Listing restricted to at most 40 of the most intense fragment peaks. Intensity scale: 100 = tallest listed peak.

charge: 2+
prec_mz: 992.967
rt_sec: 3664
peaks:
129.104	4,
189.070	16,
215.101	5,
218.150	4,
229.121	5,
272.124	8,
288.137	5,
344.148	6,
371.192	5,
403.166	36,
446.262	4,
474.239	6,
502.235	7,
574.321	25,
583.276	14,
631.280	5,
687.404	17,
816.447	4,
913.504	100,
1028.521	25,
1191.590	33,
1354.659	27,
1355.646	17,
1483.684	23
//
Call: MGVDVEYYDPEIGADIAK 0.99
Modifications: none; Chemical formula: C88H133N19O31S; Matched intensity: 96%; Cleavages seen: 13 of 17; Taxon: Brucella abortus; Measured neutral mass: 1983.919 Da; Order not shown by the fragments: M1-G2, G13-A14, D15-I16, A17-K18
Identified fragments:
ion	m/z
y9+	913.504
b4+	403.166
y11+	1191.590
y12+	1354.659
y6+	574.321
y10+	1028.521
y13+	1483.684
y7+	687.404
b2+	189.070
internal-PEIGAD	583.276
internal-GVD	272.124
b5+	502.235
internal-DVE	344.148
a5+	474.239
internal-GVDV	371.192
b3+	288.137
b6+	631.280
internal-VD	215.101
internal-VE	229.121
y1-H2O+	129.104
y8+	816.447
y4+	446.262
y2+	218.150

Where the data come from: Biological source: Brucella abortus. Recorded for this sample: strain: 104-M; material: cells. Proteolytic enzyme: trypsin. Measured on Q Exactive.